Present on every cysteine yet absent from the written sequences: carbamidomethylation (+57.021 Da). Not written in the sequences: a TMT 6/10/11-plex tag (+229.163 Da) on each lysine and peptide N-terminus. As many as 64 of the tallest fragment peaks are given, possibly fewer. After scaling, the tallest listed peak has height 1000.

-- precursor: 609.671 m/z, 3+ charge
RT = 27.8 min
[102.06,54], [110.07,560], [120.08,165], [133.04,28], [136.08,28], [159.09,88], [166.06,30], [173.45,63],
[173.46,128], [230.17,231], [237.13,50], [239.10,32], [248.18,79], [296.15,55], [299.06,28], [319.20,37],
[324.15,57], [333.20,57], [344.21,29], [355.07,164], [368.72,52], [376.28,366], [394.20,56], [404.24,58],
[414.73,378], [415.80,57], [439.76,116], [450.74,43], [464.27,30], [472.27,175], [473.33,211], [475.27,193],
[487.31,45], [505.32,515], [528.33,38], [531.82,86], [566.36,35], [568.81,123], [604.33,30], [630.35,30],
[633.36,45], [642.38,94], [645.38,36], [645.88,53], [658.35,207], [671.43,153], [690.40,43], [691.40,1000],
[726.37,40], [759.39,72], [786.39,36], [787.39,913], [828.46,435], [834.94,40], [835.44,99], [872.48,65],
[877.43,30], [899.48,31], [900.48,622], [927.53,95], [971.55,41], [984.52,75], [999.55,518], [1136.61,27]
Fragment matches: y1 +K (376.28) | y2 +E (505.32) | y3 +W (691.40) | y4 +H (828.46) | y4^2 (414.73) | y5 +V (927.53) | y5^2 (464.27) | b1 +N (344.21) | b3 +GA (472.27) | b4 +W (658.35) | b5 +E (787.39) | b6 +I (900.48) | b7 +V (999.55) | b8 +H (1136.61) | b8^2 (568.81) | b10^2 +WE (726.37) | y2-H2O (487.31) | a4 (630.35) | a6 (872.48) | a7 (971.55) | internal-VH (237.13) | internal-HW-CO (296.15) | internal-HW (324.15) | imm. E (102.06) | imm. H (110.07) | imm. W (159.09) | whole tag (230.17)
Candidate sequences:
- NGAWEIVHWEK (0.99)
Molecular formula: C80[13C]8H129N19[15N]2O21 | Matched intensity: 72% | Cleavages seen: 9 of 10 | Protein match: Phospholipid-transporting ATPase IA (ATP8A1, Q9Y2Q0) | Residues: 140-150 | Taxon: Homo sapiens | Residues whose order the peaks leave open: G2-A3

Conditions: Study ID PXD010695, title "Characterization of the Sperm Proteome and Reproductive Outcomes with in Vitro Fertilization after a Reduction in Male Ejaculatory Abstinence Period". The biological material was derived from Homo sapiens. Sample conditions: material: sperm from semen; clinical group: normal. Digestion was done with trypsin. Instrument: Orbitrap Fusion (fragmentation by HCD).